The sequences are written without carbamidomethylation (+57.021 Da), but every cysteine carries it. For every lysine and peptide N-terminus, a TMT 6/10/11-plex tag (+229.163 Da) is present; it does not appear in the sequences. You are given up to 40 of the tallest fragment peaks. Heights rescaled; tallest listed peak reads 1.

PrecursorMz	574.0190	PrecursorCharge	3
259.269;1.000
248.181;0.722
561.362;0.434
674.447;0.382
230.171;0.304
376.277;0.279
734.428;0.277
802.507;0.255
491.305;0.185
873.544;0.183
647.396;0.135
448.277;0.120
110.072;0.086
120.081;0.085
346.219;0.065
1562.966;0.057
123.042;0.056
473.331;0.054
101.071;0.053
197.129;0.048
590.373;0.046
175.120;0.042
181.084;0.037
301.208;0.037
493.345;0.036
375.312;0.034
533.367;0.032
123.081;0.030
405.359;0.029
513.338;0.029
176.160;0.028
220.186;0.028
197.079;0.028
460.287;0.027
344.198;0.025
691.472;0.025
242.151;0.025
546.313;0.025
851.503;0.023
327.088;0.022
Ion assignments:
y1: 376.277
y2: 491.305
y3: 590.373
y4: 647.396
y5: 734.428
b1: 301.208
b2: 448.277
b3: 561.362
b4: 674.447
b5: 802.507
b6: 873.544
a3: 533.367
internal LQ: 242.151
immonium Q: 101.071
immonium F: 120.081
tag ion: 230.171
Putative IDs:
1. AFLLQAISGVDK	99%
Matched intensity: 53%
Bond coverage: 11 of 11
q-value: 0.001
Protein: Glutamyl-tRNA(Gln) amidotransferase subunit A (gatA, O06491)
Species: Bacillus subtilis
Observed mass: 1719.035 Da
Specificity: one end was not made by the enzyme

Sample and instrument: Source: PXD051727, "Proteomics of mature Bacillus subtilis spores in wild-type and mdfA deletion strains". Sample: Bacillus subtilis PY79. Experimental condition: strain: PY79; material: mature spores; extract: high pH reversed-phase peptide fraction; fraction: 8. The digesting enzyme was trypsin. For these measurements the instrument was Orbitrap Fusion.